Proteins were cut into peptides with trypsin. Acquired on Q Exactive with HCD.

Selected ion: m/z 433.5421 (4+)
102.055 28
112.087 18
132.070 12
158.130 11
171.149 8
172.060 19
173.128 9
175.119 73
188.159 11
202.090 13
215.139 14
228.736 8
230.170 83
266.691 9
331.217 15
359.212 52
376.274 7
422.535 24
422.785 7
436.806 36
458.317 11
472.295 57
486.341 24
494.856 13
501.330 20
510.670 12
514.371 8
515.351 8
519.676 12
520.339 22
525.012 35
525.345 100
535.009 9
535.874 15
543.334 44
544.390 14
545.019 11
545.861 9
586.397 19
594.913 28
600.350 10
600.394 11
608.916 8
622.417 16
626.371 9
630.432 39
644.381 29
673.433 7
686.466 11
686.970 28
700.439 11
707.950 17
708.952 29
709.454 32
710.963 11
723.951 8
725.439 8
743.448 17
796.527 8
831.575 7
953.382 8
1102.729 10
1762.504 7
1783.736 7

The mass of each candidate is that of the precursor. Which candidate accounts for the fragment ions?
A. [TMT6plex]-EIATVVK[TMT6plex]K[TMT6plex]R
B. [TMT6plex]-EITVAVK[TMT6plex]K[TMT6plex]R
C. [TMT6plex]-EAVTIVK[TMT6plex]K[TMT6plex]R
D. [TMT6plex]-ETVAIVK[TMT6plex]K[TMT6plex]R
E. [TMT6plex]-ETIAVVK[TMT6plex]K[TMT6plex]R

Answer A: [TMT6plex]-EIATVVK[TMT6plex]K[TMT6plex]R. Matched b and y ions: 14 for A, 11 for B, 9 for C, 9 for D and 11 for E.

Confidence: almost certain, 99%
Interpreted peaks: {"imm. E": 102.055, "imm. R-NH3": 112.087, "y1": 175.119, "intact tag": 230.170, "y2^2": 266.691, "a1": 331.217, "b1": 359.212, "y3-NH3^2": 436.806, "y8^3": 458.317, "b2": 472.295, "y4-NH3^2": 486.341, "y4^2": 494.856, "y2-NH3": 515.351, "y5-NH3^2": 535.874, "b3": 543.334, "y5^2": 544.390, "y6-NH3^2": 586.397, "y6^2": 594.913, "b7^2": 600.394, "b4-H2O": 626.371, "y7^2": 630.432, "b4": 644.381, "y8^2": 686.970, "b5-H2O": 725.439, "b5": 743.448}